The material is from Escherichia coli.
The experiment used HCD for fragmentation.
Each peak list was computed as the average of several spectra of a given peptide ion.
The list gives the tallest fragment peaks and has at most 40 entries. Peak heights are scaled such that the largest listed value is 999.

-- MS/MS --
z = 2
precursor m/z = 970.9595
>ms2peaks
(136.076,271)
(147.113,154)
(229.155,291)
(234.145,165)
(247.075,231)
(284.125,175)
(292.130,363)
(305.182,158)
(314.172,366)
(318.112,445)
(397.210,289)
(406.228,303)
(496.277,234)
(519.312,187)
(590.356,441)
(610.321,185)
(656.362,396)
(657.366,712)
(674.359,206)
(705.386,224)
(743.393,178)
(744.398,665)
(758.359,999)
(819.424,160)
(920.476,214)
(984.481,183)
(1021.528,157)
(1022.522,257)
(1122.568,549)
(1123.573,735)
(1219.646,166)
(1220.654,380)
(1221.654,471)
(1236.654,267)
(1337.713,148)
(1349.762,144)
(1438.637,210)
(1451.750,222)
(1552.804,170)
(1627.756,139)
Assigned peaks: 147.11 -> y1 +K; 234.15 -> y2 +S; 305.18 -> y3 +A; 406.23 -> y4 +T; 519.31 -> y5 +L; 590.36 -> y6 +A; 705.39 -> y7 +N(+0.98); 819.42 -> y8 +N; 920.48 -> y9 +T; 1021.53 -> y10 +T; 1122.57 -> y11 +T; 1451.75 -> y14 +N(+0.98)TI; 1552.80 -> y15 +T; 247.08 -> b2 +MD; 318.11 -> b3 +A; 1123.57 -> y11 isotope
Sequence: MDAATN(+0.98)TITTTNN(+0.98)ALTASK, probability 95%
Mods: deamidation on N6 and deamidation on N13 | Chemical formula: C78H133N21O34S | Explained intensity: 37%